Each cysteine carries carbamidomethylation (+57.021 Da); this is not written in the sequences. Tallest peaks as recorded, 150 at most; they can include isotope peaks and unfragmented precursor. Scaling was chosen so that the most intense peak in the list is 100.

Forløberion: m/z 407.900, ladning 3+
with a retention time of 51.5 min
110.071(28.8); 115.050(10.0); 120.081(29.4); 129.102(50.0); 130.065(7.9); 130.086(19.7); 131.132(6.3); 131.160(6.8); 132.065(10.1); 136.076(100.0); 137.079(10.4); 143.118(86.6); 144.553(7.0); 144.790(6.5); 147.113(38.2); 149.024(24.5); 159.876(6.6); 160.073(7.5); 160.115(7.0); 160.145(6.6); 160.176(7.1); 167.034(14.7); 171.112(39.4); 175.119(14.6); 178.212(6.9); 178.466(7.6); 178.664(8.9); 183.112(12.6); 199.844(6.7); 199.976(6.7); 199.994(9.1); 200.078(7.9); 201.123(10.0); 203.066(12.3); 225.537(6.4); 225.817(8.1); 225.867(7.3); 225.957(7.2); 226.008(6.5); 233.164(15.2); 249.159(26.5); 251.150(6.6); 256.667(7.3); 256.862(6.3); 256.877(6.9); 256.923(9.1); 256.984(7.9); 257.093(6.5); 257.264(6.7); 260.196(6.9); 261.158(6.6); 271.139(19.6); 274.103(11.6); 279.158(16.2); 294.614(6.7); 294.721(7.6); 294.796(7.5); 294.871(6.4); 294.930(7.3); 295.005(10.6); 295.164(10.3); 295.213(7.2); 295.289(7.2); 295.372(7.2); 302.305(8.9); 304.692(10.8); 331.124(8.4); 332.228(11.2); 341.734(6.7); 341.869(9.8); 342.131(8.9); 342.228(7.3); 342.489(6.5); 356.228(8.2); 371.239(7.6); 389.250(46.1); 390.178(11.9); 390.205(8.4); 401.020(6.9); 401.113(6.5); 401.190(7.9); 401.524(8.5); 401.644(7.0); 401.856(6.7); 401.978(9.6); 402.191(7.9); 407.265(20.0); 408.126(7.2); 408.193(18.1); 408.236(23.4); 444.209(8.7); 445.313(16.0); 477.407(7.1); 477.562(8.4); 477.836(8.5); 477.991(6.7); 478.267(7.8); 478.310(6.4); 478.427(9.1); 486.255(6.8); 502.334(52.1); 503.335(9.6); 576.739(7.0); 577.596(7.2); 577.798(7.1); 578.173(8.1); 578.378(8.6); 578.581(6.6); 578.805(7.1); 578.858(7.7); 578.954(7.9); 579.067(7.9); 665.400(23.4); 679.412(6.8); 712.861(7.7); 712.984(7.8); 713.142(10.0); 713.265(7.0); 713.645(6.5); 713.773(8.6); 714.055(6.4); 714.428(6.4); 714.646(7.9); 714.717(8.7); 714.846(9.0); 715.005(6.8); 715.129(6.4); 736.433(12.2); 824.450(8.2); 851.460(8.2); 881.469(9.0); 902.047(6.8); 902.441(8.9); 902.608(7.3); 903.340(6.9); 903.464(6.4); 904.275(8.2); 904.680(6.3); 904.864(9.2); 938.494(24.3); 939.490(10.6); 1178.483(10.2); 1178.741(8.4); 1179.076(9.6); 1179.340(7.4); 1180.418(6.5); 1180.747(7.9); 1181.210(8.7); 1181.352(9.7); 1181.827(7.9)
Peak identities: [(147.113, "y1 +K"), (389.250, "y2 +K(+114.04)"), (502.334, "y3 +L"), (665.400, "y4 +Y"), (736.433, "y5 +A"), (851.460, "y6 +D"), (938.494, "y7 +S"), (171.112, "b2 +IG"), (486.255, "b5 +ISD"), (129.102, "y1-H2O"), (130.086, "y1-NH3"), (371.239, "y2-H2O"), (143.118, "a2"), (274.103, "internal SDA"), (136.076, "imm(Y)"), (137.079, "imm(Y) isotope"), (503.335, "y3 isotope"), (939.490, "y7 isotope")]
Peptide: IGISDAYLK(+114.04)K, 99%
Modified residues: a diglycine remnant of ubiquitin on K9; Chemical formula: C55H92N14O17; Bond coverage: 8 of 9; Protein's organism: Phaffia rhodozyma; Precursor neutral mass: 1220.678 Da; Residues the ladder does not order: I1-G2

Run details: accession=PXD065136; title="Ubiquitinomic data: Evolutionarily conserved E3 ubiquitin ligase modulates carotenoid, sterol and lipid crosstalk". Sample origin: Phaffia rhodozyma. Recorded for this sample: strain: CBS 6938; material: cells; time: 12 h culture; extract: K-ε-GG ubiquitin remnant peptide enrichment. The protease used was trypsin. Note that the data were acquired on Q Exactive HF-X with HCD fragmentation.